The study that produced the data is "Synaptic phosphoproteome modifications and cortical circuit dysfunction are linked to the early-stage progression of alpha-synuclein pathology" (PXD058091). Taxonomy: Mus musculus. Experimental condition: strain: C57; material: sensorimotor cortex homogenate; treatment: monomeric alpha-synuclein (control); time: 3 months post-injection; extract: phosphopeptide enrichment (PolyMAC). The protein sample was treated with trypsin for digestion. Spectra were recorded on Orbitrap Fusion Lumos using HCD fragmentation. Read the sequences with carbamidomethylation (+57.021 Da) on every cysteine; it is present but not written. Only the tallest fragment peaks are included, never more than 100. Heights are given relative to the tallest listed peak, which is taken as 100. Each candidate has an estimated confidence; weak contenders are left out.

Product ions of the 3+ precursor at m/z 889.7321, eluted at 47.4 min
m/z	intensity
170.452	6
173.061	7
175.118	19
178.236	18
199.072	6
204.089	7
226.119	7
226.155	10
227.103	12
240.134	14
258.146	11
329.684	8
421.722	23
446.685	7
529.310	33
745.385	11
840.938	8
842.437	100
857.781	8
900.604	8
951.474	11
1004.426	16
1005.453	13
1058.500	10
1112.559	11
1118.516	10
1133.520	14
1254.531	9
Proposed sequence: DSAQKDDMIFEDCGNVPSEPKER
Chance of being right: 0.90
Next best: nothing close
Mods: only the fixed ones; Formula: C109H171N31O43S2; Precursor mass error: +5.9 ppm; Explained intensity: 67%; Bonds covered: 8 of 22; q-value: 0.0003; Source protein: Sodium/potassium-transporting ATPase subunit beta-1 (Atp1b1, P14094); Position in protein: 114-136; Residues whose order the peaks leave open: D1-Q4, K5-I9, F10-C13, G14-V16, P20-E22
Peak assignments: y1 = 175.118, y4 = 529.310, y5++ = 329.684, y6 = 745.385, y7 = 842.437, y7++ = 421.722, y10 = 1112.559, y19++ = 1133.520, b9 = 1004.426, int PK = 226.155, int EP = 227.103, int KE-H2O = 240.134, int KE = 258.146